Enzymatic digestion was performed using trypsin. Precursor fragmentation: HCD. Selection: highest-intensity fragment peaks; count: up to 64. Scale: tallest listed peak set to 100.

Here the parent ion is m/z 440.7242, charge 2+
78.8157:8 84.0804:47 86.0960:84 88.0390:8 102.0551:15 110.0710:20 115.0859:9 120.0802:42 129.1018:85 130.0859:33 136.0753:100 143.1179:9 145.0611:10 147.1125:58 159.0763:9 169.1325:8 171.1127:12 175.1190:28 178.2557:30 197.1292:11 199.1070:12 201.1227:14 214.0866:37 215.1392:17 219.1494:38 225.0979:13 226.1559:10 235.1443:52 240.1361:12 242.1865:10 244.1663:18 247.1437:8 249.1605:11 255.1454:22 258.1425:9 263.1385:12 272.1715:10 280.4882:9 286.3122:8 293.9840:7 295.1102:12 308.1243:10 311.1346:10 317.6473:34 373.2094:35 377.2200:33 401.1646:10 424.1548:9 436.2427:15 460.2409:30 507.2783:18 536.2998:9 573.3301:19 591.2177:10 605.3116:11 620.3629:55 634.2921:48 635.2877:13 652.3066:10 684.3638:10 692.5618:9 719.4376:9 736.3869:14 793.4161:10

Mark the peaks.
y1+ +K 147.1125, y3+ +PE 373.2094, y4+ +S 460.2409, y5+ +L 573.3301, y6+ +Y 736.3869, y7+ +G 793.4161, b2+ +SG 145.0611, b3+ +Y 308.1243, y1-H2O+ 129.1018, y1-NH3+ 130.0859, y2-H2O+ 258.1425, K-NH3 immonium 84.0804, L/I immonium 86.0960, E immonium 102.0551, Y immonium 136.0753

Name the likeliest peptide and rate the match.
SGYLSPEK, 0.99

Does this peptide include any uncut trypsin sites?
No.

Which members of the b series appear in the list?
b2 and b3.